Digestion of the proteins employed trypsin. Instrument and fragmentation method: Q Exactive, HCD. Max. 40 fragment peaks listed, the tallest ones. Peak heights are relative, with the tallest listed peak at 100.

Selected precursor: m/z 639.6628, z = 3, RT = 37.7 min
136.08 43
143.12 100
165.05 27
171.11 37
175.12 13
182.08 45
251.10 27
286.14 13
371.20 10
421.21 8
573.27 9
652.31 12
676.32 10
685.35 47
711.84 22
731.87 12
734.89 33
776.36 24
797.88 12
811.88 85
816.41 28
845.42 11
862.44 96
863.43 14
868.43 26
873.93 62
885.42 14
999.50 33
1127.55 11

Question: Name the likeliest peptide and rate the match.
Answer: AVDYVK[GG]QHPLYNAER - 0.90

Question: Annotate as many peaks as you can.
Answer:
* 136.08 = Y immonium
* 143.12 = a2
* 171.11 = b2
* 175.12 = y1
* 286.14 = b3
* 371.20 = int(K[GG]Q)
* 652.31 = y5
* 685.35 = y10²⁺
* 734.89 = y11²⁺
* 816.41 = y12²⁺
* 845.42 = y7-NH3
* 862.44 = y7
* 873.93 = y13²⁺
* 999.50 = y8
* 1127.55 = y9